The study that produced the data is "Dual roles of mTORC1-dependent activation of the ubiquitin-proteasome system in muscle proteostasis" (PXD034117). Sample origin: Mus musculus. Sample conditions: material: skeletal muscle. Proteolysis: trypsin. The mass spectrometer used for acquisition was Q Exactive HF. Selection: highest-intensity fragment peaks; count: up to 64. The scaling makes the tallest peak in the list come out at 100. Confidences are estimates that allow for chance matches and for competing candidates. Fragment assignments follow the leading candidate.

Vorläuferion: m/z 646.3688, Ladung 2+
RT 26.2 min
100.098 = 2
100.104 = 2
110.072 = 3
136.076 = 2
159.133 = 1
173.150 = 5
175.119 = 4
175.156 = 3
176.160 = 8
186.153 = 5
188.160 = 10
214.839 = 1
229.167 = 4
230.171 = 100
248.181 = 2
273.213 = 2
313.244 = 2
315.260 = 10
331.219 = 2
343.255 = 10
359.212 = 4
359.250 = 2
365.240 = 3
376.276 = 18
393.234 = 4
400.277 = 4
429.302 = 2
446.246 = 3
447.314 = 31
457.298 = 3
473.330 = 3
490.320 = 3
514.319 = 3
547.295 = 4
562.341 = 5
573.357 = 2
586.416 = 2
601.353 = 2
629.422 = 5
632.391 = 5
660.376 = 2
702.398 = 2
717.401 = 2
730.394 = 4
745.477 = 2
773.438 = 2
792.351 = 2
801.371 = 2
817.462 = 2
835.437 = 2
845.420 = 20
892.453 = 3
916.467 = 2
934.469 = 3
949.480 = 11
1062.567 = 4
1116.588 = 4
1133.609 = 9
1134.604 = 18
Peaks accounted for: 376.28 y1+ +K[+229.1629]; 447.31 y2+ +A; 562.34 y3+ +D; 835.44 y6+ +GSE; 892.45 y7+ +G; 949.48 y8+ +G; 343.26 b1+ +[+229.1629]-L; 400.28 b2+ +G; 457.30 b3+ +G; 514.32 b4+ +G; 601.35 b5+ +S; 730.39 b6+ +E; 845.42 b7+ +D; 916.47 b8+ +A; 359.25 y1-NH3+; 315.26 a1+; 429.30 a3+; 573.36 a5+; 702.40 a6+; 230.17 intact tag
Candidate sequences: {"[+229.1629]-LGGGSEDAK[+229.1629]": 0.99}
Chemical formula: C49[13C]8H96N12[15N]2O19 | Calculated mass: 1290.7185 Da | Precursor mass error: +3.5 ppm | Cleavages seen: 8 of 8 | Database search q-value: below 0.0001 | Taxon: Mus musculus | Residues the ladder does not order: none